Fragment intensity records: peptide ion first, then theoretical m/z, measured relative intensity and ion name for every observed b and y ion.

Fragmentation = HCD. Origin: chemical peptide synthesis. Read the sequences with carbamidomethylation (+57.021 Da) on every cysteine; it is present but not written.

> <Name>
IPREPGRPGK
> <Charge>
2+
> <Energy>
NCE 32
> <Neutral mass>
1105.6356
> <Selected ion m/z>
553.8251
# Peak m/z|int|assignment
147.11|15|y1
301.19|30|y3
367.25|14|b3
403.74|100|b7^2+
448.76|42|y8^2+
480.77|20|b9^2+
496.29|31|b4
497.28|37|y9^2+
611.36|43|y6
740.40|44|y7
806.46|12|b7
$$$$

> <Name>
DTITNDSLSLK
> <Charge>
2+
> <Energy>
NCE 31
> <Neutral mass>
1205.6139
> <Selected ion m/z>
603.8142
# Peak m/z|int|assignment
147.11|5|y1
217.08|21|b2
260.20|4|y2
330.17|4|b3
347.23|12|y3
431.21|5|b4
439.23|1|y8^2+
460.31|4|y4
495.78|2|y9^2+
547.34|11|y5
662.37|11|y6
776.41|36|y7
877.46|100|y8
990.55|25|y9
$$$$

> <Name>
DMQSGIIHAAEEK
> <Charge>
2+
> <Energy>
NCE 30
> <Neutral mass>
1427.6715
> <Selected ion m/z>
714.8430
# Peak m/z|int|assignment
147.11|26|y1
247.07|31|b2
276.16|30|y2
375.13|33|b3
399.21|3|y7^2+
405.20|11|y3
462.17|13|b4
476.24|25|y4
484.26|3|y9^2+
519.19|17|b5
527.78|11|y10^2+
547.27|46|y5
591.81|30|y11^2+
632.27|18|b6
657.33|25|y12^2+
684.33|79|y6
745.35|6|b7
797.42|69|y7
882.41|10|b8
910.50|16|y8
953.45|10|b9
967.52|60|y9
1024.49|7|b10
1054.55|100|y10
1153.53|14|b11
1182.61|17|y11
1282.57|7|b12
$$$$

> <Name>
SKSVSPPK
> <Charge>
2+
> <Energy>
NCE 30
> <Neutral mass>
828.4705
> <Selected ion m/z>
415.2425
# Peak m/z|int|assignment
147.11|9|y1
216.13|33|b2
244.17|17|y2
293.66|3|b6^2+
303.17|5|b3
341.22|62|y3
371.73|8|y7^2+
402.23|3|b4
428.25|28|y4
489.27|7|b5
527.32|9|y5
586.32|3|b6
614.35|100|y6
683.37|1|b7
$$$$

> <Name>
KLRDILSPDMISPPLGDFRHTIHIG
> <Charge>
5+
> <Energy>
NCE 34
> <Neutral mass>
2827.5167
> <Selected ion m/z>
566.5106
# Peak m/z|int|assignment
189.12|15|y2
242.19|3|b2
257.16|1|b4^2+
313.70|2|b5^2+
326.18|26|y3
370.24|3|b6^2+
413.76|15|b7^2+
439.27|5|y4
454.91|9|y12^3+
457.26|7|b12^3+
462.29|3|b8^2+
487.27|35|y13^3+
490.77|20|y8^2+
513.31|6|b4
516.28|2|y14^3+
519.80|100|b9^2+
540.31|3|y5
576.80|14|y10^2+
585.32|78|b10^2+
626.40|3|b5
633.34|12|y11^2+
641.86|13|b11^2+
677.37|6|y6
681.87|63|y12^2+
685.38|12|b12^2+
730.39|44|y13^2+
739.48|7|b6
773.91|16|y14^2+
826.51|12|b7
980.54|4|y8
1038.59|13|b9
1152.59|3|y10
1169.63|5|b10
1265.67|1|y11
1362.73|2|y12
$$$$